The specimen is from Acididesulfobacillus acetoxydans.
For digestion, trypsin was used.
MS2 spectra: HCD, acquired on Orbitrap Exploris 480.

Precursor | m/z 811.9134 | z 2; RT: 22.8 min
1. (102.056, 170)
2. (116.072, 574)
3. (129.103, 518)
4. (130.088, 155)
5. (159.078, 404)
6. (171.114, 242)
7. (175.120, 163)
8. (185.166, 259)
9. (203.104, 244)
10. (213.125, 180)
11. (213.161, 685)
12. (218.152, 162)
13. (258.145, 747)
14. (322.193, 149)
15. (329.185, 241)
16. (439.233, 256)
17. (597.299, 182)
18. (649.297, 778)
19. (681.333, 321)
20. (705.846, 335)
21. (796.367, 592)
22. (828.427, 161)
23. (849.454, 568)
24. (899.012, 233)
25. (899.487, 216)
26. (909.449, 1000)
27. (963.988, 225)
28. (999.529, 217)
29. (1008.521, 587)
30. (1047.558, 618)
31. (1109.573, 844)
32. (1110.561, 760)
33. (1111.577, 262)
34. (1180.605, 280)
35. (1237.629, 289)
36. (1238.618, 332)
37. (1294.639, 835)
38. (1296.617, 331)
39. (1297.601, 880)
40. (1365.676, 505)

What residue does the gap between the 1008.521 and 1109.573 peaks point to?
Taking the difference yields 101.052, in agreement with threonine (T), residue mass 101.048.

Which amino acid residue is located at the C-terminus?
Arginine, R.

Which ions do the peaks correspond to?
175.120 = y1, 322.193 = y2, 681.333 = y6, 796.367 = y7, 909.449 = y8, 1008.521 = y9, 1109.573 = y10, 1180.605 = y11, 1237.629 = y12, 1294.639 = y13, 1365.676 = y14, 159.078 = b2, 258.145 = b3, 329.185 = b4, 597.299 = b8-H2O, 171.114 = internal-AV, 185.166 = internal-VI-CO, 213.161 = internal-VI

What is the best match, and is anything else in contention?
SAVAGGATVIDNSSAFR
Conf.: high, 99%

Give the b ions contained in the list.
b2, b3 and b4.

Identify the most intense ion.
Ion y8 is the peak at m/z 909.449: the last 8 residues (IDNSSAFR), charge 1+.